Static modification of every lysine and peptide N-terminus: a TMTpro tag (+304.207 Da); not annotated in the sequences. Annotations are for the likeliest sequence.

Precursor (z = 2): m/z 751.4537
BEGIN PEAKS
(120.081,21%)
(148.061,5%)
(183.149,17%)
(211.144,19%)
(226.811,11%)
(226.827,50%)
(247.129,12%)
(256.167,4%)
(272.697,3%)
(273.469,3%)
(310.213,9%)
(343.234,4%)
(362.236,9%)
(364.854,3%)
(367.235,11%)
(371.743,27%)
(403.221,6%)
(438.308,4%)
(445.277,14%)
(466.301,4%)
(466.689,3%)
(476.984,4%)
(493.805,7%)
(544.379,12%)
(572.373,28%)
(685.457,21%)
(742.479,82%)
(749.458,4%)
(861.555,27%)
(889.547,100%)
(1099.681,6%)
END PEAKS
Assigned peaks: 120.081: immonium F, 148.061: y1, 183.149: int PL-CO, 211.144: int PL, 247.129: y2, 256.167: int VGV, 310.213: int PIV, 362.236: b1, 367.235: int PIVG, 403.221: y4, 466.301: int PIVGV, 544.379: a3, 572.373: b3, 685.457: b4, 742.479: b5, 861.555: a6, 889.547: b6, 1099.681: b8
Best match: GPLIGFPIVGVE (0.99)
Molecular formula: C66[13C]7H117N13[15N]2O18
Mass error: +3.5 ppm
Matched intensity: 74%
Backbone bonds with an ion: 8 of 11
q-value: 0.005
Protein: Elongation factor G 2 (fusA2, Q6MP77)
Precursor neutral mass: 1500.893 Da
Cleavage: one end was not made by the enzyme
Order taken from the database: P2-L3, P7-I8, V9-G10

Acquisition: The peptides come from proteins digested with trypsin. The instrument was Orbitrap Fusion Lumos.